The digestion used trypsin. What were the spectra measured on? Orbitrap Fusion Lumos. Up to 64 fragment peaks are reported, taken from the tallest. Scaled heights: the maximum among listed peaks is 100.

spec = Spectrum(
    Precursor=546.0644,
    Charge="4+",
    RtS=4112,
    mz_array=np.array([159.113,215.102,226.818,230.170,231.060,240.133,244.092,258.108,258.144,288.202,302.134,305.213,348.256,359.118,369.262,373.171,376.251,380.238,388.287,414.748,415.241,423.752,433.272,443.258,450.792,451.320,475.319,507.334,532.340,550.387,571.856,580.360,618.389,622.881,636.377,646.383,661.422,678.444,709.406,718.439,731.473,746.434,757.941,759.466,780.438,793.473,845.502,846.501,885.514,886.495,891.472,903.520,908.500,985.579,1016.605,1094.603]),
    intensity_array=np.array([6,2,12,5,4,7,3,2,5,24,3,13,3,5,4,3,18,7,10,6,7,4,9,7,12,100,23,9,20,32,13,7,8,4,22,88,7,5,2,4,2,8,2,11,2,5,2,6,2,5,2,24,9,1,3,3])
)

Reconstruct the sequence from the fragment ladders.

The precursor has m/z 546.0644 and charge 4+, which gives a neutral mass of 2180.228 Da.

y ladder from the C-terminus, baseline water + proton = 19.018:
y1 451.320: +432.302 = K(+304.21)
y2 550.387: +99.067 = V
y3 678.444: +128.057 = Q
y4 793.473: +115.029 = D
y5 908.500: +115.027 = D
y7 1094.603: +186.103 = a gap that fits S + V (order open)
Last y ion to whole peptide (MH+): 1086.63 = a gap, left open

Starting from a proton (1.007), the b series reads from the N-terminus:
b1 376.251: +375.244 = A with the terminal +304.21
b2 475.319: +99.068 = V
b3 532.340: +57.021 = G
b4 646.383: +114.043 = N
b5 759.466: +113.083 = L/I
b6 846.501: +87.035 = S
b7 903.520: +57.019 = G
b8 1016.605: +113.085 = L/I

Given the precursor mass, the b ion at 1016.605 and the y ion at 1094.603 break bonds that are 71.04 apart: A

From these steps alone: (tmtpro)-AVGNLSGLA[gap 186.103]DDQVK(tmtpro). Each L may be isoleucine.

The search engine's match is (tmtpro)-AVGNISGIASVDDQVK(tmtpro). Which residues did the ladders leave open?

186.103 Da is SV, whose residues add up to 186.100.
Its calculated mass is 2180.230 Da, and the precursor gives 2180.228.

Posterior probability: 99%
Ions assigned: 451.320 = y1 | 646.383 = b4 | 550.387 = y2 | 903.520 = b7 | 475.319 = b2 | 532.340 = b3 | 376.251 = b1 | 305.213 = intact tag | 759.466 = b5 | 908.500 = y5 | 618.389 = a4 | 240.133 = int(ISG-H2O) | 661.422 = y3-NH3 | 846.501 = b6 | 258.144 = int(ISG) | 359.118 = int(DDQ) | 793.473 = y4 | 678.444 = y3 | 886.495 = b7-NH3 | 231.060 = int(DD) | 244.092 = int(DQ) | 348.256 = a1 | 1016.605 = b8 | 373.171 = int(ASVD) | 1094.603 = y7 | 302.134 = int(SVD) | 731.473 = a5 | 885.514 = b7-H2O | 891.472 = y5-NH3 | 215.102 = int(VD)